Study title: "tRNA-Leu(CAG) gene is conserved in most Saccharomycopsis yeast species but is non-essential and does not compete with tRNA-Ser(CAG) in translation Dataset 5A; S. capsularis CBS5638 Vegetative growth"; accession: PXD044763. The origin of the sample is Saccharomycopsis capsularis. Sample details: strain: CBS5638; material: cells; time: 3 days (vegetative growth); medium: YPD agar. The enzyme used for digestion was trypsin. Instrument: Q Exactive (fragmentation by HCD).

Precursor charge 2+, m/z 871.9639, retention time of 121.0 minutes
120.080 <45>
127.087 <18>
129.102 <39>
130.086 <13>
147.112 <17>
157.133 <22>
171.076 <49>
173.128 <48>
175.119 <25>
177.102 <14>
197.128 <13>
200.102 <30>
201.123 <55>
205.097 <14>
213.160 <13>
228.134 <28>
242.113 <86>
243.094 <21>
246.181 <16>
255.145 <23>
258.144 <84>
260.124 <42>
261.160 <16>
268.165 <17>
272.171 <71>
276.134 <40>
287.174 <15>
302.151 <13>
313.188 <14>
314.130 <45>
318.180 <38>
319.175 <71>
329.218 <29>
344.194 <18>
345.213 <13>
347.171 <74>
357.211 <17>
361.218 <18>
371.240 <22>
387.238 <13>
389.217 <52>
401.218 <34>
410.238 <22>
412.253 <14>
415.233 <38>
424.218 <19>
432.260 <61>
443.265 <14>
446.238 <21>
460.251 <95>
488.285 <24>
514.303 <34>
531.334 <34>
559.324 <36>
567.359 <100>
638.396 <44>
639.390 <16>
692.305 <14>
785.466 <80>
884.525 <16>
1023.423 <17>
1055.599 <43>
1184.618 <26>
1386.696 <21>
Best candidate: SLGVAMEGNVFAPVVPR
Confidence: 99%
Calculated mass: 1741.9185 Da
Mass error: -3.0 ppm
Intensity explained: 41%
Measured neutral mass: 1741.913 Da
Peptide ends: one end was not made by the enzyme
Order taken from the database: S1-L2, A5-E7, G8-N9, P13-V14
Ions assigned: [(120.080, "Imm-F"), (173.128, "a2"), (175.119, "y1"), (201.123, "b2"), (228.134, "internal GVA"), (255.145, "y2-NH3"), (258.144, "b3"), (268.165, "internal APV"), (272.171, "y2"), (302.151, "internal VAM"), (318.180, "internal VFA"), (329.218, "a4"), (357.211, "b4"), (371.240, "y3"), (410.238, "b5-H2O"), (415.233, "internal VFAP"), (567.359, "y5"), (638.396, "y6"), (785.466, "y7"), (884.525, "y8"), (1055.599, "y10"), (1386.696, "y13")]